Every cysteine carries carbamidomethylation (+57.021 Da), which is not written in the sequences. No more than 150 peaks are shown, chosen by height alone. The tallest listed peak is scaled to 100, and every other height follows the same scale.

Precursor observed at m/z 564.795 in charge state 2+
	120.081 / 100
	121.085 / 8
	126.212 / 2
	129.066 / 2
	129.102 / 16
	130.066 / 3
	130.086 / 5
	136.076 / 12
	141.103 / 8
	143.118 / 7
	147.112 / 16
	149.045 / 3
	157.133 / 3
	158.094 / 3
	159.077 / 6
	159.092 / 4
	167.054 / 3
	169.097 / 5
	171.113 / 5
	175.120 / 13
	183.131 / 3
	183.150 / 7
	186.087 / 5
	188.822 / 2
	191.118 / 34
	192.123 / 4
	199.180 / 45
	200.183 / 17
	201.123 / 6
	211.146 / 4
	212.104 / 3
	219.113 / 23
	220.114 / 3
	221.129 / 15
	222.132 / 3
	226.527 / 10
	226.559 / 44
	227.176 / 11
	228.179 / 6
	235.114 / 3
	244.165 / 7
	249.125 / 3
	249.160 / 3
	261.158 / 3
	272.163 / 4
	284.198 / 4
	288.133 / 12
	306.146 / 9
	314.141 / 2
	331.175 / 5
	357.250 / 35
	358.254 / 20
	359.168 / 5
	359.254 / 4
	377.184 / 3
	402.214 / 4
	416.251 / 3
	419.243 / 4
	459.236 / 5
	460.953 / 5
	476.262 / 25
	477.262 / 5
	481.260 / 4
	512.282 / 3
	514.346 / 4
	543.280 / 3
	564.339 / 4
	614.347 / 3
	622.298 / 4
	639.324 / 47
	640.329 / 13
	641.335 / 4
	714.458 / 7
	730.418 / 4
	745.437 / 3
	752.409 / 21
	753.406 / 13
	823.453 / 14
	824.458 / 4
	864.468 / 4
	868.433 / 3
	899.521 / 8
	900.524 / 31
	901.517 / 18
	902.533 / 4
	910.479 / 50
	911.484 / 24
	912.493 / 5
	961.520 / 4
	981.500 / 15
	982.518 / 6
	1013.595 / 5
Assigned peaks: 120.081: F immonium, 121.085: F immonium isotope, 136.076: Y immonium, 158.094: y1-NH3, 159.077: internal AS, 175.120: y1, 191.118: a2, 192.123: a2 isotope, 219.113: b2, 220.114: b2 isotope, 272.163: internal SAL, 288.133: b3-H2O, 306.146: b3, 359.168: b4-H2O, 377.184: b4, 402.214: y3-NH3, 419.243: y3, 459.236: y4-NH3, 476.262: y4, 477.262: y4 isotope, 622.298: y5-NH3, 639.324: y5, 640.329: y5 isotope, 641.335: y5 2nd isotope, 752.409: y6, 753.406: y6 isotope, 823.453: y7, 824.458: y7 isotope, 910.479: y8, 911.484: y8 isotope, 912.493: y8 2nd isotope
Match: FASALYGPFR
Reliability: 0.99
Modified residues: none
Molecular formula: C55H77N13O13
Monoisotopic mass: 1127.5764 Da
Share of listed intensity explained: 49%
Bonds covered: 7 of 9

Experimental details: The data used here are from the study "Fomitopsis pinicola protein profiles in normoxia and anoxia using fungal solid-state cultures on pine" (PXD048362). Sampled organism(s): Fomitopsis pinicola. The proteins underwent trypsin digestion. Instrument used: Orbitrap Exploris 480.